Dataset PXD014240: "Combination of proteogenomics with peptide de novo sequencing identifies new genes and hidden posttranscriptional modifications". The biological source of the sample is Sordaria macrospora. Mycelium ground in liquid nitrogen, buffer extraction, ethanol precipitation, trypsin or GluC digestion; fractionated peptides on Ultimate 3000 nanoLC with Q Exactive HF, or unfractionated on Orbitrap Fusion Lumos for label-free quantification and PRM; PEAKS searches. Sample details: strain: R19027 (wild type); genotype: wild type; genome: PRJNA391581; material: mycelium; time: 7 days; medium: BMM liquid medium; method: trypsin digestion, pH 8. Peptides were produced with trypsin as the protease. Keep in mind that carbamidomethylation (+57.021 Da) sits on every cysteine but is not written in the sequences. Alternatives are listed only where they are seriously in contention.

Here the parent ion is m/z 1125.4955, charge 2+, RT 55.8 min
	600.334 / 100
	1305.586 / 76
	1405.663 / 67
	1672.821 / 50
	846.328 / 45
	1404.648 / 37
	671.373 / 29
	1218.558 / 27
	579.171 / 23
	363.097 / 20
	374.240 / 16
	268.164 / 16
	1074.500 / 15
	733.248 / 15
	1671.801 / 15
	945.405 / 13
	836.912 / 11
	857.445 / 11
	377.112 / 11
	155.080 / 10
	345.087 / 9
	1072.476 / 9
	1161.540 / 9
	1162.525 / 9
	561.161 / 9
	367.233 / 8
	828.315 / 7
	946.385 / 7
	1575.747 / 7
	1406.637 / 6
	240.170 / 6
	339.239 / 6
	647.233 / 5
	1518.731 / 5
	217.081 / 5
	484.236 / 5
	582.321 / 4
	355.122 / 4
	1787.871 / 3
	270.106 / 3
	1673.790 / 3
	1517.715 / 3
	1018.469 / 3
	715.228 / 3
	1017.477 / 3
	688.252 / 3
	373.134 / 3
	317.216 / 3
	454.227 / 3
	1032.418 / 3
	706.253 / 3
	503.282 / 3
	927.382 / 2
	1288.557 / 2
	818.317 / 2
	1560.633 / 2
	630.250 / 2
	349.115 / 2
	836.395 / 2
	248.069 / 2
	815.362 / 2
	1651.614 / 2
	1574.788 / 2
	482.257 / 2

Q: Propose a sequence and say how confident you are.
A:
- TDCSDPGIVSGSGCWAPEGGIK (confidence 99%)

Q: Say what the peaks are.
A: 600.334 (y6) | 1305.586 (y13) | 846.328 (b8) | 1404.648 (y14) | 671.373 (y7) | 1218.558 (y12) | 579.171 (b5) | 363.097 (internal DCS) | 374.240 (y4) | 268.164 (internal PGI) | 1074.500 (y10) | 733.248 (b7) | 1671.801 (y17) | 945.405 (b9) | 857.445 (y8) | 377.112 (b3) | 155.080 (internal PG) | 345.087 (internal DCS-H2O) | 1161.540 (y11) | 561.161 (b5-H2O) | 367.233 (internal PGIV) | 828.315 (b8-H2O) | 1518.731 (y15 M+1) | 217.081 (b2) | 582.321 (y6-H2O) | 270.106 (internal DPG) | 1517.715 (y15) | 715.228 (b7-H2O) | 1017.477 (y9) | 317.216 (y3) | 454.227 (internal PEGGI) | 1032.418 (b10) | 503.282 (y5) | 927.382 (b9-H2O) | 1288.557 (y13-NH3) | 349.115 (a3) | 248.069 (internal CS) | 1574.788 (y16)